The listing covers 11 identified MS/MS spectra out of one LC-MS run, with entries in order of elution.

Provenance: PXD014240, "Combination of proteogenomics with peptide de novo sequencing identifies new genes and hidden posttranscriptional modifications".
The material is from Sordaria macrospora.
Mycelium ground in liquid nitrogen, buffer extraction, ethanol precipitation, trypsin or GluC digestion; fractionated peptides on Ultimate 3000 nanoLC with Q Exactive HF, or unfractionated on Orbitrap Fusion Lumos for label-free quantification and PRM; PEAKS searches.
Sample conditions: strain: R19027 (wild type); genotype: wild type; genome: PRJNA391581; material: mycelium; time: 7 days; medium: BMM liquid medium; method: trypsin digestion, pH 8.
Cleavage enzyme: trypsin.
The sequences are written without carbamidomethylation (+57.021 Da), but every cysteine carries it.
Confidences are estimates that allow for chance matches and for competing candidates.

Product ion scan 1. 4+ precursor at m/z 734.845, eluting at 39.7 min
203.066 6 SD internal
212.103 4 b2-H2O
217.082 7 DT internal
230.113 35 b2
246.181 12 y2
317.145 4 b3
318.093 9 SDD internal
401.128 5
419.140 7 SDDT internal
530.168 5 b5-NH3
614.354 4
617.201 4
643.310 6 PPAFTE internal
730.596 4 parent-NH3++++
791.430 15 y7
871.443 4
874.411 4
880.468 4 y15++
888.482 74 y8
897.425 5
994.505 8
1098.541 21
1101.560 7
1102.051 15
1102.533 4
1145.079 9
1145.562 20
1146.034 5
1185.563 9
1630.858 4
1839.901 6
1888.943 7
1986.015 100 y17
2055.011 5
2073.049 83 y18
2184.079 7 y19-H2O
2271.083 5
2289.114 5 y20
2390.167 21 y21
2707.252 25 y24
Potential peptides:
#1 TQSDDTSESPEEEVRETKPPAFTEVK (very high, 99%)
Molecular formula: C123H194N32O51; Calculated monoisotopic mass: 2935.3571 Da; Share of listed intensity explained: 74%; Bond coverage: 10 of 25

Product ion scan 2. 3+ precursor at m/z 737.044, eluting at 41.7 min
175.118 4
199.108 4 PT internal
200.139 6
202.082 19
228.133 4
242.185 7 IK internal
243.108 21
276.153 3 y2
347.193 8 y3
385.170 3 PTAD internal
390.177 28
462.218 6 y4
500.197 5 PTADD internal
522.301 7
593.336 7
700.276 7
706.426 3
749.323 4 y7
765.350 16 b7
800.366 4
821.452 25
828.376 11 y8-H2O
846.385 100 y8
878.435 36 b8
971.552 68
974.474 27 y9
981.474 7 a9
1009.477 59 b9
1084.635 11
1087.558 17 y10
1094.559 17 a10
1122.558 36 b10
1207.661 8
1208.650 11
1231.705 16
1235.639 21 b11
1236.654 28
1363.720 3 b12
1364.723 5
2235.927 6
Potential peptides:
#1 YRGTESALMIIKPTADDAEK (very high, 99%)
Molecular formula: C95H157N25O33S; Calculated monoisotopic mass: 2208.1096 Da; Share of listed intensity explained: 57%; Bond coverage: 10 of 19
Apparently also in the isolation window: NQFIPTKLEVER/2 at m/z 737.41, with y1 175.118, b2 243.108, b3 390.177, y8 971.552, y9 1084.635, y10 1231.705

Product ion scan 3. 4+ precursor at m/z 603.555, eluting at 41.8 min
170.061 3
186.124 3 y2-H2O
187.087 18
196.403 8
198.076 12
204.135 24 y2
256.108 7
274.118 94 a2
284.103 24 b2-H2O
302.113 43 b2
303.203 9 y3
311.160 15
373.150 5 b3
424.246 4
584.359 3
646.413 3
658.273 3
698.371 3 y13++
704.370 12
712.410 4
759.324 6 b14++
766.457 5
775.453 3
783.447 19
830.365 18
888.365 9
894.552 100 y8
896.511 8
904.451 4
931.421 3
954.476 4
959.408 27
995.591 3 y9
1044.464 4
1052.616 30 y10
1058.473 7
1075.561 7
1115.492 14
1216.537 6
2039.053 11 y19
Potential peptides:
#1 DWATGDRDVDEVGTPQRPIVGK (high, 90%)
Molecular formula: C103H163N31O36; Calculated monoisotopic mass: 2410.1877 Da; Share of listed intensity explained: 61%; Bond coverage: 8 of 21

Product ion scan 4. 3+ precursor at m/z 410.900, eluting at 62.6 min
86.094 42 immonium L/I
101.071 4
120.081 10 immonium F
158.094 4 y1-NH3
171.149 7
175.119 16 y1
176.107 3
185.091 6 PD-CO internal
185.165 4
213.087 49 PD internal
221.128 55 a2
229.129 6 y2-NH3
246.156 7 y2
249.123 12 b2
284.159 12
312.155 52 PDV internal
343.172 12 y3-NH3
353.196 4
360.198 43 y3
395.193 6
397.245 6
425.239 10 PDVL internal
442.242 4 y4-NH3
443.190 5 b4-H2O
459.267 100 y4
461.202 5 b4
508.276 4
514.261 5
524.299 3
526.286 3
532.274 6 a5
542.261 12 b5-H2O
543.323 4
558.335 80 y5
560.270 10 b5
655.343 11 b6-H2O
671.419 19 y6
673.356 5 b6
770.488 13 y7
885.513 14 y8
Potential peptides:
#1 TFPDVLVVNAR (very high, 99%)
Molecular formula: C56H91N15O16; Calculated monoisotopic mass: 1229.6768 Da; Share of listed intensity explained: 90%; Bond coverage: 9 of 10

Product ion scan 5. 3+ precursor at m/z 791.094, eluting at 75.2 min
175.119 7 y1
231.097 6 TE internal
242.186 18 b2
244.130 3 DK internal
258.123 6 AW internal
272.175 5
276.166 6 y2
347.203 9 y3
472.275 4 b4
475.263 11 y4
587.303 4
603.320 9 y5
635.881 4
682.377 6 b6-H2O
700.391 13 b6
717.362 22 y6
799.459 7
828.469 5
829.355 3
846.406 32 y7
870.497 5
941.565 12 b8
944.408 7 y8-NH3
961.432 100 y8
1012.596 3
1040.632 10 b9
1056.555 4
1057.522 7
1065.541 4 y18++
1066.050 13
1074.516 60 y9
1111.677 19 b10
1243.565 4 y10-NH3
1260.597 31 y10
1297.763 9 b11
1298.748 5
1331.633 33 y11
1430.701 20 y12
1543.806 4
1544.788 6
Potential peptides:
#1 LKTEIDKIVAWLDENQQATR (very high, 98%)
Molecular formula: C104H171N29O34; Calculated monoisotopic mass: 2370.2543 Da; Share of listed intensity explained: 86%; Bond coverage: 15 of 19

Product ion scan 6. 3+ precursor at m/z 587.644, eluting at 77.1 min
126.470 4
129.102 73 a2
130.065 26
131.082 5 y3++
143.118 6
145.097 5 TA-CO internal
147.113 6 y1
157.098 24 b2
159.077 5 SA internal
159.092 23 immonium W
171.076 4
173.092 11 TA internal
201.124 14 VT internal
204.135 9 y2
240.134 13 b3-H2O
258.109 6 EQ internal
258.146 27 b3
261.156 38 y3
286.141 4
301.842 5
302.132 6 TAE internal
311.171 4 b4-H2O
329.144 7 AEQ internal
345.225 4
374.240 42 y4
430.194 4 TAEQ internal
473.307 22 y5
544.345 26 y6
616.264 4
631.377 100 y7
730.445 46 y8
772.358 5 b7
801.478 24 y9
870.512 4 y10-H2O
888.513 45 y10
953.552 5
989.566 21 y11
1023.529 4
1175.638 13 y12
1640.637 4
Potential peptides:
#1 GVTAEQWTSAVSAVIGGK (very high, 99%)
Molecular formula: C77H125N21O26; Calculated monoisotopic mass: 1759.9105 Da; Share of listed intensity explained: 90%; Bond coverage: 14 of 17

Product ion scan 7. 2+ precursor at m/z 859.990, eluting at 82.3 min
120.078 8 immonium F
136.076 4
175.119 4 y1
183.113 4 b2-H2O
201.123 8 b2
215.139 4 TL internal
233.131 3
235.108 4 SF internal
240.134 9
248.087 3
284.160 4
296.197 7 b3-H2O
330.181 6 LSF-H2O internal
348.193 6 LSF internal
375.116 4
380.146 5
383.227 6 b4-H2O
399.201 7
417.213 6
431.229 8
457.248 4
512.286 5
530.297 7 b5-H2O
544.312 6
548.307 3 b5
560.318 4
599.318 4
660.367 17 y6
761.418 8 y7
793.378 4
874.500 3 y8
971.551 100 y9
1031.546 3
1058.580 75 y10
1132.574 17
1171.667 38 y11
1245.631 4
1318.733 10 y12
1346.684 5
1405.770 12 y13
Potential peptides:
#1 VTLSFLSPITPSSTLR (very high, 99%)
Molecular formula: C78H131N19O24; Calculated monoisotopic mass: 1717.9614 Da; Share of listed intensity explained: 75%; Bond coverage: 10 of 15

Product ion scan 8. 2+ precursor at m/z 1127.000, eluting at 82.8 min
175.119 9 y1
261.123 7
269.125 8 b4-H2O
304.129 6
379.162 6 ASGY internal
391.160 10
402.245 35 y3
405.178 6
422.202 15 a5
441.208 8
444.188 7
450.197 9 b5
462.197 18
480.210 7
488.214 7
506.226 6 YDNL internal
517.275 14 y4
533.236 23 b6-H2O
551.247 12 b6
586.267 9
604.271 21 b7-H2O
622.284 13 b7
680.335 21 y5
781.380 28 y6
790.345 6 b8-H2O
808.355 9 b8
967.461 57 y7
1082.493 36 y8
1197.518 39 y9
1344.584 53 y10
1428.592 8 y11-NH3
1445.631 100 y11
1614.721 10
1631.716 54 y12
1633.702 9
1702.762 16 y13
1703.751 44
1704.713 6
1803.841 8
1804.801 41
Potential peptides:
#1 AASGYTAWTFDDWTYDNLR (very high, 99%)
Molecular formula: C103H137N25O33; Calculated monoisotopic mass: 2251.9811 Da; Share of listed intensity explained: 75%; Bond coverage: 13 of 18

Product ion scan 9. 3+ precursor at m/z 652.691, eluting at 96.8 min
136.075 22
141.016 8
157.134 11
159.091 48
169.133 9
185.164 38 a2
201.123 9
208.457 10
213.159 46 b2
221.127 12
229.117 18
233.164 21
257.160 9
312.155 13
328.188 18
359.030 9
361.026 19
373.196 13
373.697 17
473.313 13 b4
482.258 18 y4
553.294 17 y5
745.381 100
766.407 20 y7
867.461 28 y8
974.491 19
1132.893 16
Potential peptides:
#1 VLFIGGGIANFTNVASTFK (high, 90%)
Molecular formula: C92H142N22O25; Calculated monoisotopic mass: 1955.0516 Da; Share of listed intensity explained: 31%; Bond coverage: 6 of 18

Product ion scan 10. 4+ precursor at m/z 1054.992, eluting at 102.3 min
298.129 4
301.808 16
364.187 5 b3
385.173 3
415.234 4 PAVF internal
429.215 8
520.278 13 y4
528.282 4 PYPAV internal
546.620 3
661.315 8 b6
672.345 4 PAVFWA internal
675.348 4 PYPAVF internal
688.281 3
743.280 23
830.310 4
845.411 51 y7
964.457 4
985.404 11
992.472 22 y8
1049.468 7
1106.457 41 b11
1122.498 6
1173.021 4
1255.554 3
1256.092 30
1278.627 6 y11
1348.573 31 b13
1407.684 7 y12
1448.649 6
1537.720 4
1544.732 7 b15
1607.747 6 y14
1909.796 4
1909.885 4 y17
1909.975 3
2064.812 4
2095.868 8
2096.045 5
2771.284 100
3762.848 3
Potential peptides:
#1 YLSPAEGGDTDIEVPYPAVFWACAAEEGTKFPNNPFEK (high, 90%)
Molecular formula: C193H274N44O61S; Calculated monoisotopic mass: 4215.9412 Da; Share of listed intensity explained: 45%; Bond coverage: 12 of 37

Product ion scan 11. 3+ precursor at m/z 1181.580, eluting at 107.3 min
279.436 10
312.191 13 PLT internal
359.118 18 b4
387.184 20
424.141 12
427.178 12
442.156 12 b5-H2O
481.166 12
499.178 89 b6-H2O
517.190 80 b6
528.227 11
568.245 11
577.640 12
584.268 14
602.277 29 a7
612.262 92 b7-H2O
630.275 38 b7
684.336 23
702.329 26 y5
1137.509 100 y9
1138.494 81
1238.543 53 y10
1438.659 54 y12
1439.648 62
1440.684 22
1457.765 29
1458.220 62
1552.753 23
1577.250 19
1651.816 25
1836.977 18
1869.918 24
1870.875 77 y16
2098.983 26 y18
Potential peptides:
#1 DGGETGIPLTMSATILDGYVLSLTPNSHSYNYR (high, 90%)
Molecular formula: C155H240N40O53S; Calculated monoisotopic mass: 3541.7035 Da; Share of listed intensity explained: 58%; Bond coverage: 9 of 32